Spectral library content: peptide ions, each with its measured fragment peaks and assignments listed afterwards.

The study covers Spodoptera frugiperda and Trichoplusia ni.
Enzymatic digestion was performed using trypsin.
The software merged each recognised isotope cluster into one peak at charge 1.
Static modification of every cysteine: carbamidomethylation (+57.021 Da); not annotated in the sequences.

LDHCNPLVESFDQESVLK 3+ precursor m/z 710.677
* 110.072 8 [imm. H]
* 115.087 12
* 120.081 43 [imm. F]
* 129.102 11 [y1-18]
* 130.086 11 [y1-17]
* 141.102 9
* 147.113 21 [y1]
* 169.097 14
* 183.149 14 [PL-28 internal]
* 201.123 8 [a2]
* 207.113 17
* 211.144 8 [PL internal]
* 229.118 11 [b2]
* 244.093 10 [DQ internal]
* 258.108 7 [QE internal]
* 260.197 20 [y2]
* 298.143 8
* 373.135 8 [DQE internal]
* 442.156 10
* 446.297 23 [y4]
* 527.162 13 [DHCN internal]
* 541.224 8
* 549.241 13
* 575.340 12 [y5]
* 623.220 12 [b5-17]
* 640.250 100 [b5]
* 686.373 11 [y6-17]
* 703.398 16 [y6]
* 708.311 12
* 720.276 26 [b6-17]
* 737.303 77 [b6]
* 805.365 19
* 818.426 31 [y7]
* 822.392 53 [a7]
* 850.387 51 [b7]
* 949.457 17 [b8]
* 965.495 17 [y8]
* 1052.526 24 [y9]
* 1181.569 23 [y10]
* 1280.636 13 [y11]
Assignment confidence: very strong, 99%

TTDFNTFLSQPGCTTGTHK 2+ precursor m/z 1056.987
* 110.072 6 [imm. H]
* 120.081 13 [imm. F]
* 185.092 8 [b2-18]
* 203.102 6 [b2]
* 216.098 10 [NT internal]
* 235.107 7 [DF-28 internal]
* 262.118 6 [FN internal]
* 263.101 7 [DF internal]
* 266.161 6 [y2-18]
* 284.171 10 [y2]
* 300.118 15 [b3-18]
* 318.129 19 [b3]
* 345.155 7 [FNT-18 internal]
* 363.166 8 [FNT internal]
* 442.241 9 [y4]
* 460.182 5
* 465.203 6
* 478.192 7 [TDFN internal]
* 543.288 8 [y5]
* 561.221 7
* 579.239 7 [b5]
* 644.354 5
* 645.250 7
* 657.265 7
* 662.277 5 [b6-18]
* 663.268 6 [b6-17]
* 680.286 5 [b6]
* 764.318 5
* 804.366 6 [y7]
* 812.334 11
* 830.343 9
* 861.387 8 [y8]
* 922.423 5 [b8-18]
* 940.428 18
* 958.440 100 [y9]
* 1069.473 18 [y10-17]
* 1173.531 35 [y11]
* 1286.613 23 [y12]
* 1433.683 14 [y13]
* 1534.734 7 [y14]
Assignment confidence: very strong, 99%

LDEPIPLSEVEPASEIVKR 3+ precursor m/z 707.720
* 110.072 9
* 120.081 25
* 129.102 15
* 136.076 16
* 147.113 14
* 173.129 8
* 175.119 24 [y1]
* 183.114 14
* 183.149 75 [PI-28 internal]
* 201.123 34 [a2]
* 211.144 41 [PI internal]
* 215.139 11
* 217.082 16 [SE internal]
* 219.149 8
* 227.102 12 [EP internal]
* 229.118 52 [b2]
* 245.076 10 [DE internal]
* 280.165 16 [PLS-18 internal]
* 294.182 9
* 298.175 20 [PLS internal]
* 316.150 10 [SEV internal]
* 358.161 11 [b3]
* 409.210 24
* 427.221 25 [a4]
* 455.215 10 [b4]
* 514.264 11
* 526.288 12 [PLSEV internal]
* 532.290 13
* 655.330 13 [PLSEVE internal]
* 696.403 26
* 724.399 62
* 731.438 11 [y6]
* 743.431 38
* 872.475 11
* 899.531 100 [y8]
* 1028.573 37 [y9]
* 1127.641 15 [y10]
* 1150.613 12
* 1343.718 44 [y12]
* 1553.851 70 [y14]
Assignment confidence: very strong, 99%

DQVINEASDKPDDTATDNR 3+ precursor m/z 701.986
* 129.066 5
* 129.102 35
* 133.061 31
* 147.113 11
* 175.119 7 [y1]
* 185.129 10
* 185.165 6
* 215.139 13
* 216.098 8 [a2]
* 226.082 11 [b2-18]
* 226.118 6
* 227.066 14 [b2-17]
* 228.134 6 [QV internal]
* 243.134 5
* 244.093 100 [b2]
* 244.128 5 [DK internal]
* 284.197 26
* 289.162 39 [y2]
* 305.182 18
* 315.131 8 [NEA internal]
* 343.161 25 [b3]
* 357.177 6 [INE internal]
* 397.281 6
* 418.266 14
* 424.255 8
* 517.335 8
* 677.321 14 [y6]
* 792.345 11 [y7]
* 828.365 6
* 1004.427 63 [y9]
* 1061.491 40
* 1132.522 14 [y10]
* 1159.467 15
* 1334.582 11 [y12]
* 1534.665 5 [y14]
* 1631.681 5 [y15-17]
* 1648.703 19 [y15]
* 1761.787 16 [y16]
* 1860.857 8 [y17]
* 2104.368 31
Assignment confidence: very strong, 99%